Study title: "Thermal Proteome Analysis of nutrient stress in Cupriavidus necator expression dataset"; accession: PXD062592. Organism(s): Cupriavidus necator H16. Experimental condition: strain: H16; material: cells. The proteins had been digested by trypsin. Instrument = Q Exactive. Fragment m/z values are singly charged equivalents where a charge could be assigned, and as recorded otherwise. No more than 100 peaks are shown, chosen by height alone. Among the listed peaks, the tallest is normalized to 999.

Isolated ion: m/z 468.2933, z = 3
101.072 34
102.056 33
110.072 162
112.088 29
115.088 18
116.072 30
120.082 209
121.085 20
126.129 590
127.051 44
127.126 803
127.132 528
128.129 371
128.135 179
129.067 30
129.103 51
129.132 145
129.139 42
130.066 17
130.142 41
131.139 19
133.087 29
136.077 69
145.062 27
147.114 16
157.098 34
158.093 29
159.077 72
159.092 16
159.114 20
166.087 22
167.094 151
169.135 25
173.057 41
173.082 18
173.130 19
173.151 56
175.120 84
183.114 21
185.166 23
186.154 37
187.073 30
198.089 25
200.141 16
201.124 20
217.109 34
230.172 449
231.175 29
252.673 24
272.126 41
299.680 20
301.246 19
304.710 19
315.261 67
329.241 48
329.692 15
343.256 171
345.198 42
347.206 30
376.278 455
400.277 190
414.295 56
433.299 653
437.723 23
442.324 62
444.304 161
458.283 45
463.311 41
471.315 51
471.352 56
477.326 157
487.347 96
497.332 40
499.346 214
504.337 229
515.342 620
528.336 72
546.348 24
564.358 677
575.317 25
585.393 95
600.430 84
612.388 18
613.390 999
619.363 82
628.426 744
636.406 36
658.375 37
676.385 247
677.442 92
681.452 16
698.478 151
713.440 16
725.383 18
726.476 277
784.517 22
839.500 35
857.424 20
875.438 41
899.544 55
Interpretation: (+229.16)-LTALVGDAGK(+229.16)
Match confidence: firm, 99%
Not ruled out: none
Modifications: a TMT 6/10/11-plex tag on the N-terminus and a TMT 6/10/11-plex tag on K10 | Monoisotopic mass: 1401.8597 Da | Matched intensity: 57% | Bond coverage: 9 of 9 | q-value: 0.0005 | From protein: Argininosuccinate lyase (argH, Q0K7M0) | Position in protein: 100-109 | Organism: Cupriavidus necator | Precursor neutral mass: 1401.858 Da | Stretches of unproven order: none
Labelled peaks: 127.126 is reporter ion; 628.426 is b(4); 433.299 is y(2); 515.342 is b(3); 126.129 is reporter ion; 127.132 is reporter ion; 376.278 is y(1); 230.172 is cleaved tag; 128.129 is reporter ion; 676.385 is y(5); 504.337 is y(3); 128.135 is reporter ion; 343.256 is b(1); 444.304 is b(2); 129.132 is reporter ion; 487.347 is a(3); 600.430 is a(4); 619.363 is y(4); 315.261 is a(1); 899.544 is b(7); 129.139 is reporter ion; 130.142 is reporter ion; 272.126 is internal VGD; 497.332 is b(3)-H2O; 658.375 is y(5)-H2O; 231.175 is cleaved tag isotope; 252.673 is y(3)++; 784.517 is b(6); 131.139 is reporter ion; 329.692 is y(5)-H2O++